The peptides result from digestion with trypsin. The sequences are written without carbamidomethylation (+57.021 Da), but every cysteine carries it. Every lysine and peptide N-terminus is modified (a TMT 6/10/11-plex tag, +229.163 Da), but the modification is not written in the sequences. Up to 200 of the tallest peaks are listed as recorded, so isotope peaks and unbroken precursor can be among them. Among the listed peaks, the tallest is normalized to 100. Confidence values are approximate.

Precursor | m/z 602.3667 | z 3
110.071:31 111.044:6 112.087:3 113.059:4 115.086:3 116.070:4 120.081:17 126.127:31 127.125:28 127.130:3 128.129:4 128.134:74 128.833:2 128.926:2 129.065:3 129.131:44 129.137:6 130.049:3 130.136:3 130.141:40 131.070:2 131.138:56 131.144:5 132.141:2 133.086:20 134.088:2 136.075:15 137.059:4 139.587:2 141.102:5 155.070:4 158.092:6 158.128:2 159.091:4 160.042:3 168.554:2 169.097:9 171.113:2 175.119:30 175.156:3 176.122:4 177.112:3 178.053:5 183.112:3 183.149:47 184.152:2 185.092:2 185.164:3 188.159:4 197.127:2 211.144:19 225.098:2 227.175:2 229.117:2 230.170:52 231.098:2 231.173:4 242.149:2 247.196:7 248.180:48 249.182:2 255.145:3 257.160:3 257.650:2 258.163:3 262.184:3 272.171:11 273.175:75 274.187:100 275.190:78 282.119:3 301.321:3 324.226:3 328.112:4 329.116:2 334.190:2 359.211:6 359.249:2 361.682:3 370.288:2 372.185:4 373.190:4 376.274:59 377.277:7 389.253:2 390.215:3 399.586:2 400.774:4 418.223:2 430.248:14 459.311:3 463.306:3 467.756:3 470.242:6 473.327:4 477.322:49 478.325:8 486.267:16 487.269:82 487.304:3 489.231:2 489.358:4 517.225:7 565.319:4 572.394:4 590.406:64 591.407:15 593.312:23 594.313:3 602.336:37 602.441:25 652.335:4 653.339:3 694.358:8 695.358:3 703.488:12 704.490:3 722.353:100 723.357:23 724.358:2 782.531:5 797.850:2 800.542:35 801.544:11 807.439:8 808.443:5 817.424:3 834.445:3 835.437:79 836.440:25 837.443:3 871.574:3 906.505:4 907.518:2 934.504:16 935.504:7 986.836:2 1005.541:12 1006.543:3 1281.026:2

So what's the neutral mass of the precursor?
1804.078 Da, found by subtracting 1.00728 from the m/z and multiplying the difference by 3.

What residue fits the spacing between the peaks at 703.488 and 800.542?
Delta = 97.054; match: proline (P) (residue mass 97.053).

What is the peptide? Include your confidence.
- EAYELVAPILTK (99%)

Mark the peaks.
126.127 is tag reporter, 127.125 is tag reporter, 127.130 is tag reporter, 128.129 is tag reporter, 128.134 is tag reporter, 129.131 is tag reporter, 129.137 is tag reporter, 130.136 is tag reporter, 130.141 is tag reporter, 131.138 is tag reporter, 131.144 is tag reporter, 132.141 is tag reporter isotope, 136.075 is imm Y, 230.170 is tag ion, 231.173 is tag ion isotope, 324.226 is internal PIL, 359.211 is b1, 359.249 is y1-NH3, 376.274 is y1, 377.277 is y1 isotope, 400.774 is y5++, 430.248 is b2, 459.311 is y2-H2O, 477.322 is y2, 478.325 is y2 isotope, 565.319 is a3, 572.394 is y3-H2O, 590.406 is y3, 591.407 is y3 isotope, 593.312 is b3, 594.313 is b3 isotope, 694.358 is a4, 695.358 is a4 isotope, 703.488 is y4, 704.490 is y4 isotope, 722.353 is b4, 723.357 is b4 isotope, 724.358 is b4 2nd isotope, 782.531 is y5-H2O, 800.542 is y5, 801.544 is y5 isotope, 807.439 is a5, 808.443 is a5 isotope, 817.424 is b5-H2O, 835.437 is b5, 836.440 is b5 isotope, 837.443 is b5 2nd isotope, 871.574 is y6, 906.505 is a6, 934.504 is b6, 935.504 is b6 isotope, 1005.541 is b7, 1006.543 is b7 isotope